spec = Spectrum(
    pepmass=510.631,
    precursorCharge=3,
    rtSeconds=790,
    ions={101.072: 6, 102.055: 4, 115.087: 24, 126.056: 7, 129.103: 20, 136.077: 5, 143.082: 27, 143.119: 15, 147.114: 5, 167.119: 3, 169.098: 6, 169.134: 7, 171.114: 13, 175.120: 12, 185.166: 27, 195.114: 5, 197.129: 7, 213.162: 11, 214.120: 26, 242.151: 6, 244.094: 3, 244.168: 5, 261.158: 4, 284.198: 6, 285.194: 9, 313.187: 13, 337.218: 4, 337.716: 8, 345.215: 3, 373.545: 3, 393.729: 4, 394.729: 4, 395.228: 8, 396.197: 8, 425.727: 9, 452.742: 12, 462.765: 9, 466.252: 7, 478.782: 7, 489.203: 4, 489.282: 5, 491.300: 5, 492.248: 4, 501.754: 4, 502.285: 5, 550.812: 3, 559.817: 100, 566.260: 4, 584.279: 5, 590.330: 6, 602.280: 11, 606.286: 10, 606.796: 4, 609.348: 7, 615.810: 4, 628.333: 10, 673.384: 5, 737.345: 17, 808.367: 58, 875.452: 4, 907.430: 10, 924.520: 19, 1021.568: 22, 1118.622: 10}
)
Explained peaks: y1 = 147.114; y2 = 244.168; y3 = 345.215; y6 = 628.333; y9 = 924.520; y9^2 = 462.765; y10 = 1021.568; y11 = 1118.622; y11^2 = 559.817; y12^2 = 609.348; b2 = 143.082; b3 = 214.120; b4 = 313.187; y1-H2O = 129.103; y10-H2O^2 = 502.285; y11-H2O^2 = 550.812; b6-H2O = 491.300; a2 = 115.087; a4 = 285.194; int AV-CO = 143.119; int PP-CO = 167.119; int PA = 169.098; int VP-CO = 169.134; int AV = 171.114; int PP = 195.114; int VP = 197.129; int AAV = 242.151
Candidate: AAAVVPPPAKPADTPK
Reliability: very high, 99%
Elemental formula: C70H116N18O20
Explained intensity: 55%
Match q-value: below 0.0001
Observed mass: 1528.871 Da
Order not fixed by the main ion series: P8-K10, P11-D13
Probably co-isolated: IVAMNSETR (2+, m/z 510.76): y1 = 175.120; b2 = 213.162; b3 = 284.198; y5 = 606.286; y7 = 808.367; y8 = 907.430

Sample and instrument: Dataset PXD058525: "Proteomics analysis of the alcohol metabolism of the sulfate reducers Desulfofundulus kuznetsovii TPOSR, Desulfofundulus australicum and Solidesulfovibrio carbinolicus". Recorded for this sample: material: cells; genotype: wild type; treatment: electron donor: methanol; dose: 20 mM; medium: sulfate basal medium with cobalt and vitamin B12; time: mid-exponential phase. Enzyme: trypsin. MS instrument: Orbitrap Exploris 480 | fragmentation: HCD.